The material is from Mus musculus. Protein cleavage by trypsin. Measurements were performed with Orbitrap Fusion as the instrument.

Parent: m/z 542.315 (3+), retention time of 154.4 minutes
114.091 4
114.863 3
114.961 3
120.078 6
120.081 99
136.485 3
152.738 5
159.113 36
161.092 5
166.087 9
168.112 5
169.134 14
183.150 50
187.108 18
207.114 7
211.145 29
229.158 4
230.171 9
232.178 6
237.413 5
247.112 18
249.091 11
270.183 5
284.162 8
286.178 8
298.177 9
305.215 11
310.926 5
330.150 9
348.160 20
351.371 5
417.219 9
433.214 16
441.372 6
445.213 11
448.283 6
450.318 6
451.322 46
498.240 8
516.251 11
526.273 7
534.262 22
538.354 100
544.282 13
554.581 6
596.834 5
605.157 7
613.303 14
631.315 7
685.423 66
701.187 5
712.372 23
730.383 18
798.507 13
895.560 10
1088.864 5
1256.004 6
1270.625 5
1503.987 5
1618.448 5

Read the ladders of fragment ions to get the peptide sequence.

Precursor m/z 542.315 at 3+ works out to 1623.923 Da neutral mass.

y series, C-terminal residue first, counted from water plus a proton (19.018):
y1 451.322: +432.304 = K(+304.21)
y2 538.354: +87.032 = S
y3 685.423: +147.069 = F
y4 798.507: +113.084 = L/I
y5 895.560: +97.053 = P
Going from the last y ion to the whole peptide (MH+): 729.37 = a gap of unknown composition

b ladder as read from the N-terminus, with a proton (1.007) as the base:
b2 187.108: +186.101 = a gap (could be S + V, in either order)
b3 286.178: +99.070 = V
b4 433.214: +147.036 = M(+15.99)
b5 534.262: +101.048 = T
b6 631.315: +97.053 = P
b7 730.383: +99.068 = V

The steps fix [186.101 Da]VM(+15.99)TPVPLFSK(+304.21), where a mass stands for residues that they leave open. Mass does not tell L from I, so L stands for either.

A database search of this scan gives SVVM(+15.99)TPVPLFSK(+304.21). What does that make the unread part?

186.101 = SV (calculated 186.100)
The whole peptide comes to 1623.923 Da, against 1623.923 measured.

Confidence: confident, 99%
Peaks accounted for: {"120.08": "imm(F)", "159.11": "a2", "183.15": "int PL-CO", "187.11": "b2", "211.15": "int PL", "247.11": "int VM(+15.99)", "249.09": "int M(+15.99)T", "286.18": "b3", "298.18": "int TPV", "305.22": "intact tag", "330.15": "int VM(+15.99)T-H2O", "348.16": "int VM(+15.99)T", "433.21": "b4", "445.21": "int VM(+15.99)TP", "448.28": "y5(2+)", "451.32": "y1", "516.25": "b5-H2O", "534.26": "b5", "538.35": "y2", "613.30": "b6-H2O", "631.32": "b6", "685.42": "y3", "712.37": "b7-H2O", "730.38": "b7", "798.51": "y4", "895.56": "y5"}